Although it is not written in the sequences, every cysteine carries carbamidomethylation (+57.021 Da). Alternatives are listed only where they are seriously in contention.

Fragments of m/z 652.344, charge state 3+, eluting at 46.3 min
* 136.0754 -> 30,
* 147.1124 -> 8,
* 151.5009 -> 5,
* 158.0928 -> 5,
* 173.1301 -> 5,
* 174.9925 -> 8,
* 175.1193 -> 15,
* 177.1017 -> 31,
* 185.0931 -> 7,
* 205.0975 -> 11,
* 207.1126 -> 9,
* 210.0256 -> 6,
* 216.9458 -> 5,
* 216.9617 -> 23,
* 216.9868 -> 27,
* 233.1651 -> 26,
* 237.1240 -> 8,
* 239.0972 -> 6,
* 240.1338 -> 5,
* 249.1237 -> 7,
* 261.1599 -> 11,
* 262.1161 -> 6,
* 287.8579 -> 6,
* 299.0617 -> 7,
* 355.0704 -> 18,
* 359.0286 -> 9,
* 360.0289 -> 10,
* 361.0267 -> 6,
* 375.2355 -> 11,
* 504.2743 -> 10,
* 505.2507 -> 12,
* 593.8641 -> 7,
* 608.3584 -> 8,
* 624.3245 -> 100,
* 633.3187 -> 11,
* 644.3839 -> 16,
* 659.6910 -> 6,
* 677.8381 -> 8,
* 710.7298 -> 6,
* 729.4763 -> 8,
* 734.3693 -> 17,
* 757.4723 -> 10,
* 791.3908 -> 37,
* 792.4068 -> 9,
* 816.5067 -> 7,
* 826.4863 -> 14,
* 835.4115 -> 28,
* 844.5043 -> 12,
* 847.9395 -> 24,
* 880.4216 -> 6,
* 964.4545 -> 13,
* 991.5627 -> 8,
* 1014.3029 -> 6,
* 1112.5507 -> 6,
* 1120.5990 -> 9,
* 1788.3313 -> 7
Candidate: (fo)-KLFIGGLSFETTEESLR - 0.50; or K(fo)LFIGGLSFETTEESLR - 0.10
The fragments leave the site open.
Neutral mass: 1954.010 Da
Fragment annotation for the leading candidate:
mz,ion
175.1193,y1
375.2355,y3
504.2743,y4
633.3187,y5
734.3693,y6
835.4115,y7
964.4545,y8
644.3839,b6
757.4723,b7
844.5043,b8
991.5627,b9
1120.5990,b10
158.0928,y1-NH3
826.4863,b8-H2O

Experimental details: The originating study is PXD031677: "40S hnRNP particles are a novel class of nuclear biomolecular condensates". Sampled organism(s): Homo sapiens. Digested with trypsin.